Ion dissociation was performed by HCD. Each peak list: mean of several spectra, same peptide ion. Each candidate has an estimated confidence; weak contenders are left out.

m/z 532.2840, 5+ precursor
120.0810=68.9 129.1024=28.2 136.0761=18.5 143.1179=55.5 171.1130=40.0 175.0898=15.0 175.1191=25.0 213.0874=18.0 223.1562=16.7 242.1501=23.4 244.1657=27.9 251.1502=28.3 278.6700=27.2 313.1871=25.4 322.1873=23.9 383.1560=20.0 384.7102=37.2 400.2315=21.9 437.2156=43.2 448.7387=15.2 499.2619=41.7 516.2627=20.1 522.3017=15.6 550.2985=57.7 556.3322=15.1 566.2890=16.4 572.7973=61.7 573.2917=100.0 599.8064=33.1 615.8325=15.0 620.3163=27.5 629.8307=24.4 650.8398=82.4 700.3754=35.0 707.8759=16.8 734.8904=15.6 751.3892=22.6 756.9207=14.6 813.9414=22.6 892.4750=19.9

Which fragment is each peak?
175.1191 [y1]; 400.2315 [y4]; 556.3322 [y5]; 278.6700 [y5(2+)]; 384.7102 [y7(2+)]; 448.7387 [y8(2+)]; 499.2619 [y9(2+)]; 572.7973 [y10(2+)]; 650.8398 [y12(2+)]; 700.3754 [y13(2+)]; 756.9207 [y14(2+)]; 813.9414 [y15(2+)]; 251.1502 [b2]; 437.2156 [b4]; 550.2985 [b5]; 516.2627 [b10(2+)]; 573.2917 [b11(2+)]; 629.8307 [b12(2+)]; 707.8759 [b14(2+)]; 751.3892 [y7-NH3]; 223.1562 [a2]; 522.3017 [a5]; 213.0874 [internal-PD]; 120.0810 [F immonium]

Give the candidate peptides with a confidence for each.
{"HLDALLSSGHNIVGVFTQPDRPAGR": 0.99}

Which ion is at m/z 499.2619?
Ion: y9(2+). m/z: 499.2619. Corresponds to the last 9 residues (TQPDRPAGR), charge 2+.

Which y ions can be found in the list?
y1, y4, y5, y7, y8, y9, y10, y12, y13, y14 and y15.